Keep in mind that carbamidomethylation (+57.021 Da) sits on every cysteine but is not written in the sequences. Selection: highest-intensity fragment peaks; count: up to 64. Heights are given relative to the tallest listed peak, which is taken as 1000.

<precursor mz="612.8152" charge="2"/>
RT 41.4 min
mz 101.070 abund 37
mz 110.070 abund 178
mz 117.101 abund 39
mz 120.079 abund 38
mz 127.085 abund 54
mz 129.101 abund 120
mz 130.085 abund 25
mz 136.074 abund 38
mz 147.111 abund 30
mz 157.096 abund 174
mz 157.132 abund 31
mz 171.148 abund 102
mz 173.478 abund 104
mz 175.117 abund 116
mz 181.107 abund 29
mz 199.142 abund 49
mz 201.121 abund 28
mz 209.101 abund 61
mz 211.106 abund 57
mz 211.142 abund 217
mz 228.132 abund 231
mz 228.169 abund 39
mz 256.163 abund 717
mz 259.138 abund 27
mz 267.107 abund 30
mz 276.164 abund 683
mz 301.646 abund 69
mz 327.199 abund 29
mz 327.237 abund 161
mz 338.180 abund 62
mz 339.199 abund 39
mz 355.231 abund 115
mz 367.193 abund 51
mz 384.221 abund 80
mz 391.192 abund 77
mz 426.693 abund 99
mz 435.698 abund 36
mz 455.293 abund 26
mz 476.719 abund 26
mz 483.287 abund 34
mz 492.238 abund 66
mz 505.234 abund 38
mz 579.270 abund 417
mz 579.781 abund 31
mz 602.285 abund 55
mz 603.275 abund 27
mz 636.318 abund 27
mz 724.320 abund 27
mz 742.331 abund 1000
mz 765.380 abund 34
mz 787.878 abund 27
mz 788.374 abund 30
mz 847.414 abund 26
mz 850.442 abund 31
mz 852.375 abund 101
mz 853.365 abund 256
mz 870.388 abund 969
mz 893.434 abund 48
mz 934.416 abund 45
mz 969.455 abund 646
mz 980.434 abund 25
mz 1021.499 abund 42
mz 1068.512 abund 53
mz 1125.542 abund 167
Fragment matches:
y1 +R: 175.117
y2 +T: 276.164
y3 +D: 391.192
y4 +T: 492.238
y5 +S: 579.270
y6 +Y: 742.331
y7 +Q: 870.388
y7 2+: 435.698
y8 +V: 969.455
y10 +GV: 1125.542
b2 +VG: 157.096
b3 +V: 256.163
b4 +V: 355.231
b5 +Q: 483.287
y2-NH3: 259.138
y6-H2O: 724.320
y7-H2O: 852.375
y7-NH3: 853.365
y7-H2O 2+: 426.693
y8-NH3 2+: 476.719
a2: 129.101
a3: 228.169
a4: 327.237
a5: 455.293
int VV-CO: 171.148
int VV: 199.142
int VQ: 228.132
int VVQ: 327.199
int GVVQ: 384.221
imm. Q: 101.070
imm. Y: 136.074
Best candidate: VGVVQYSTDTR, firm
Modified residues: none | Chemical formula: C52H85N15O19 | Mass error: +1.0 ppm | Explained intensity: 80% | Cleavages seen: 10 of 10 | Residues the ladder does not order: none

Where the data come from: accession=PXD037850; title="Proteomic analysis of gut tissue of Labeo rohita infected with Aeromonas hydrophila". Taxonomy: Labeo rohita. SDS lysis, FASP trypsin digestion, C18 tip cleanup; 1 ug peptides on Easy-nLC 1200 with Orbitrap Fusion, 120 min gradient, DDA, label-free quantification. The protease here was trypsin. The fragmentation method was HCD, and the measurements were made on Orbitrap Fusion.